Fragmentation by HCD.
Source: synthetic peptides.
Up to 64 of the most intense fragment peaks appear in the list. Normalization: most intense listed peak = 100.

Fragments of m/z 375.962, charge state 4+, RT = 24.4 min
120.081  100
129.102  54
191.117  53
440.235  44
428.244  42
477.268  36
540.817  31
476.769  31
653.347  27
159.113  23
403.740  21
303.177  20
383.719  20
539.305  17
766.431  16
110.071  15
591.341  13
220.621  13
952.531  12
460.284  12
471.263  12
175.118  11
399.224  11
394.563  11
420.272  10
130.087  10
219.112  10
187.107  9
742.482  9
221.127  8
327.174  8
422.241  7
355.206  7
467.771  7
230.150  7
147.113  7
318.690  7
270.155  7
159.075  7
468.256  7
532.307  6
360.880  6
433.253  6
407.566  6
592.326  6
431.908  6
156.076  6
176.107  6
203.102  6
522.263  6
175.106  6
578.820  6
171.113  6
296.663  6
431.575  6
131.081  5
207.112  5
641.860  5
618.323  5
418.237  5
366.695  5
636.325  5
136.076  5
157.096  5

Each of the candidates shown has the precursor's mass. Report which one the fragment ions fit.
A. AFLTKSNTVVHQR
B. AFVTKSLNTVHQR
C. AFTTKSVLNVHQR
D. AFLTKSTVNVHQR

C (AFTTKSVLNVHQR).

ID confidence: secure, 99%
Fragment ions:
m/z 110.071: imm(H)
m/z 120.081: imm(F)
m/z 159.113: int(SV-CO)
m/z 175.106: int(TT-CO)
m/z 175.118: y1+
m/z 187.107: int(SV)
m/z 191.117: a2+
m/z 203.102: int(TT)
m/z 219.112: b2+
m/z 220.621: y3++
m/z 230.150: int(TK)
m/z 270.155: y4++
m/z 303.177: y2+
m/z 327.174: y5++
m/z 360.880: y9+++
m/z 383.719: y6++
m/z 394.563: y10+++
m/z 428.244: y11+++
m/z 433.253: y7++
m/z 440.235: y3+
m/z 468.256: y8-NH3++
m/z 476.769: y8++
m/z 477.268: y12+++
m/z 532.307: y9-NH3++
m/z 539.305: y4+
m/z 540.817: y9++
m/z 591.341: y10++
m/z 618.323: b6-H2O+
m/z 641.860: y11++
m/z 653.347: y5+
m/z 766.431: y6+
m/z 952.531: y8+